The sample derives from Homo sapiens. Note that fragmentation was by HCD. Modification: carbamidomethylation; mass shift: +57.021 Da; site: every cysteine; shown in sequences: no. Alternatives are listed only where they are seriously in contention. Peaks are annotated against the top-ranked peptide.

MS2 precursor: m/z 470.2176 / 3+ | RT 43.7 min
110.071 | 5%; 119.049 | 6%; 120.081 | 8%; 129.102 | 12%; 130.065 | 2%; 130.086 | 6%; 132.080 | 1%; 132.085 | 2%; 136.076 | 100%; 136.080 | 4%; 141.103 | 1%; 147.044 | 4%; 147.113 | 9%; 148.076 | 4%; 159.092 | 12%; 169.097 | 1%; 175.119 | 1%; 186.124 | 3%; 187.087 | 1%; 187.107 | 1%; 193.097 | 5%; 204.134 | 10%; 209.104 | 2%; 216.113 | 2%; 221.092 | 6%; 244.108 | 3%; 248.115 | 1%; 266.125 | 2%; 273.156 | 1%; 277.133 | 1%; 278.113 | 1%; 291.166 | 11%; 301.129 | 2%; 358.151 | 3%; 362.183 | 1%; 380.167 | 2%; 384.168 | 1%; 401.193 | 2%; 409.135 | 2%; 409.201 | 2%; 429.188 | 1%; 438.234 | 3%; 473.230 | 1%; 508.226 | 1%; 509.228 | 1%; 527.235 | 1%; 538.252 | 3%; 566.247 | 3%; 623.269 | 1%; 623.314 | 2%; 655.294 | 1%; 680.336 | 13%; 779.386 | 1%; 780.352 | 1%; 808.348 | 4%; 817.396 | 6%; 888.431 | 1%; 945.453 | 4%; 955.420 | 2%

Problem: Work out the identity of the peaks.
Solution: y1 +K (147.113); y2 +G (204.134); y3 +S (291.166); y4 +F (438.234); y7 +GGA (623.314); y8 +G (680.336); y9 +H (817.396); y9 2+ (409.201); y10 +A (888.431); y11 +G (945.453); y11 2+ (473.230); b2 +YG (221.092); b3 +G (278.113); y1-H2O (129.102); y1-NH3 (130.086); y2-H2O (186.124); y2-NH3 (187.107); y3-H2O (273.156); a2 (193.097); internal AH (209.104); internal GW-CO (216.113); internal GW (244.108); internal GAH (266.125); internal GGW (301.129); internal GGWG (358.151); imm(H) (110.071); imm(F) (120.081); imm(Y) (136.076); imm(W) (159.092)

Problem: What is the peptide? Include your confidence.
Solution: YGGWGAHGGGAFSGK (near certain, 99%)